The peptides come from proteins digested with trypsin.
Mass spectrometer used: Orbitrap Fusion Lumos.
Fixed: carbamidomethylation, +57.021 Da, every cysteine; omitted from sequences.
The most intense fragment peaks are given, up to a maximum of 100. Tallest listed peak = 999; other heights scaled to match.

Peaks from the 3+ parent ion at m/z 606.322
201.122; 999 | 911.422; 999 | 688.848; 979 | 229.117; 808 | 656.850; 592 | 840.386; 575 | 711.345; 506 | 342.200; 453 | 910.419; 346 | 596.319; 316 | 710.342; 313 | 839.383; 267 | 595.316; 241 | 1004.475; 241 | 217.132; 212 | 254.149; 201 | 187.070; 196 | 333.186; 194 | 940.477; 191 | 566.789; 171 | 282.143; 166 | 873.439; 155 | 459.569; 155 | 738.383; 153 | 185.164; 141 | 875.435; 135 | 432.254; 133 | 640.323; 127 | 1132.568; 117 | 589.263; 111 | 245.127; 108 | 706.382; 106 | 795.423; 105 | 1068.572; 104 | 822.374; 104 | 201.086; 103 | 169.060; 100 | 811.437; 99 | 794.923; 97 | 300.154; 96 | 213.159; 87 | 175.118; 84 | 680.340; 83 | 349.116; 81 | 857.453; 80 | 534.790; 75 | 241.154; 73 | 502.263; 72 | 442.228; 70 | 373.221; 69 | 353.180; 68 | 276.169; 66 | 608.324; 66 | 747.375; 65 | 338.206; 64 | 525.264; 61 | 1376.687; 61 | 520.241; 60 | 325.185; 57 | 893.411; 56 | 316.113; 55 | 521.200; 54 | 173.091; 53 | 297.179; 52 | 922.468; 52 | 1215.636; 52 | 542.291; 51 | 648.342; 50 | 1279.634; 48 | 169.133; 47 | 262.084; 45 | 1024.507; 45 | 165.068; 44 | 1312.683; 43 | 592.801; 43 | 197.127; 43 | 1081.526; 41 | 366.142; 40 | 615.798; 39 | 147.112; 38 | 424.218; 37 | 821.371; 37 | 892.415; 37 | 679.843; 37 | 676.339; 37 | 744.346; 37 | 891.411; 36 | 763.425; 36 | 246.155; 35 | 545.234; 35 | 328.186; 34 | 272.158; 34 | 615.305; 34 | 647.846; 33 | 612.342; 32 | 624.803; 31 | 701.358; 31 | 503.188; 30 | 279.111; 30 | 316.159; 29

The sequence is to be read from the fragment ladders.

The 3+ precursor ion, m/z 606.322, has neutral mass 1815.944 Da.

y ladder from the C-terminus, baseline water + proton = 19.018:
y1 147.112: +128.094 = K
y 520.241: +373.129 = a gap of unknown composition
y 676.339: +156.098 = R
y 747.375: +71.036 = A
y 875.435: +128.060 = Q
y 1004.475: +129.040 = E
y 1132.568: +128.093 = K
y 1279.634: +147.066 = F
y 1376.687: +97.053 = P
Taking the last y ion from MH+ leaves 440.26 = a gap of unknown composition

b series | from N-terminus | start H+ (1.007):
b2 229.117: +228.110 = a gap (could be D + L/I, or E + V, or M + P, in either order)
b3 342.200: +113.083 = L/I

b 342.200 plus y 1376.687 differs from the neutral mass plus two protons by 99.07 = V

The steps fix (228.110 Da)LVPFKEQAR(373.129 Da)K, where a mass stands for residues that they leave open. L = Leu or Ile.

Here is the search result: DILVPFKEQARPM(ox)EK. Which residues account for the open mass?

The gap of 228.110 is DI, calculated 228.111.
The gap of 373.129 is PM(ox)E, calculated 373.131.
Total: 1815.955 Da calculated, 1815.944 Da from the precursor.

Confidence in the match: 0.99
Marked peaks:
147.112 → y1
201.122 → a2
229.117 → b2
342.200 → b3
373.221 → int(PFK)
502.263 → int(PFKE)
520.241 → y4
534.790 → y9-CH4SO^2
566.789 → y9^2
608.324 → y10-CH4SO^2
612.342 → y5-CH4SO
640.323 → y10^2
656.850 → y11-CH4SO^2
676.339 → y5
679.843 → y11-H2O^2
680.340 → y11-NH3^2
688.848 → y11^2
701.358 → int(PFKEQA)
706.382 → y12-CH4SO^2
738.383 → y12^2
747.375 → y6
794.923 → y13^2
795.423 → y13^2 isotope
811.437 → y7-CH4SO
875.435 → y7
940.477 → y8-CH4SO
1004.475 → y8
1068.572 → y9-CH4SO
1132.568 → y9
1215.636 → y10-CH4SO
1279.634 → y10
1312.683 → y11-CH4SO
1376.687 → y11